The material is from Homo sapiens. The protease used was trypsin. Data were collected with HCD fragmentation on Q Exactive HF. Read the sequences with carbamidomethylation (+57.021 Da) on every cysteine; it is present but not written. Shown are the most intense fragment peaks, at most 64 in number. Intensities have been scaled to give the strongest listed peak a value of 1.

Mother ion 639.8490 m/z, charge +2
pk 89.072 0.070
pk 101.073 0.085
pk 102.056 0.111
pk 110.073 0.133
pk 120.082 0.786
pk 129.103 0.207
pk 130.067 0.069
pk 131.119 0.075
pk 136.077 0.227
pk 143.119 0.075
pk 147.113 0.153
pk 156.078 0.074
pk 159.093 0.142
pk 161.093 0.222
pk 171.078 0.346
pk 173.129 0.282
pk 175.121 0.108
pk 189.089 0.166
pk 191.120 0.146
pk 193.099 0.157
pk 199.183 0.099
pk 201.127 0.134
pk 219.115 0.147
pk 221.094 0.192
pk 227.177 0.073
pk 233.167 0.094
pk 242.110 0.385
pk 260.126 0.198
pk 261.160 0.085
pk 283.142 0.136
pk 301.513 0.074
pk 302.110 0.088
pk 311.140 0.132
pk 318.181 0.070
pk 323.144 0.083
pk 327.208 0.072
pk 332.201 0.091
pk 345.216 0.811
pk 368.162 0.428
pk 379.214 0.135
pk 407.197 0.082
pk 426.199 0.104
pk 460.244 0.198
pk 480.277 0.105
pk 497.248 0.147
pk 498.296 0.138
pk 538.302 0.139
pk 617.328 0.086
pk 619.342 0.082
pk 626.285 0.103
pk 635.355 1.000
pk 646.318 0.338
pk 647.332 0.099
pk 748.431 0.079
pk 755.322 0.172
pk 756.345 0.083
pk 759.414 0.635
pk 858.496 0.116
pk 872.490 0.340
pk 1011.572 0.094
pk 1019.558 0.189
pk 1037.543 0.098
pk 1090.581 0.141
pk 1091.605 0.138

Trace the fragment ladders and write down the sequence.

Neutral precursor mass: 1277.683 Da, from m/z 639.8490 at charge 2+.

y ladder from the C-terminus, baseline water + proton = 19.018:
y1 147.113: +128.095 = K
y3 345.216: +198.103 = a gap that may be P + T (this step gives no order)
y4 460.244: +115.028 = D
y5 646.318: +186.074 = W
y6 759.414: +113.096 = L/I
y7 872.490: +113.076 = L/I
y8 1019.558: +147.068 = F
y9 1090.581: +71.023 = A
From the final y ion to the whole peptide (MH+): 188.11 = unidentified residues

In the b series, reading runs from the N-terminus and begins at a proton (1.007):
b2 189.089: +188.082 = a gap that may be G + M, or S + T (this step gives no order)
b3 260.126: +71.037 = A
b4 407.197: +147.071 = F

Putting the steps together: [188.082 Da]AFLLWD[198.103 Da]K. This is not a full sequence. Each L may be isoleucine.

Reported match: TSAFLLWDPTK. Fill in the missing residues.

TS weighs 188.080, for the gap of 188.082.
PT weighs 198.100, for the gap of 198.103.
Whole peptide: calculated 1277.666 Da, measured 1277.683.

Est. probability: 99%
Ions assigned: 147.113 y(1), 345.216 y(3), 460.244 y(4), 646.318 y(5), 759.414 y(6), 872.490 y(7), 1019.558 y(8), 1090.581 y(9), 189.089 b(2), 260.126 b(3), 407.197 b(4), 129.103 y(1)-H2O, 327.208 y(3)-H2O, 171.078 b(2)-H2O, 242.110 b(3)-H2O, 161.093 a(2), 191.120 int. AF-CO, 199.183 int. LL-CO, 219.115 int. AF, 227.177 int. LL, 233.167 int. FL-CO, 261.160 int. FL, 332.201 int. AFL, 120.082 imm F, 159.093 imm W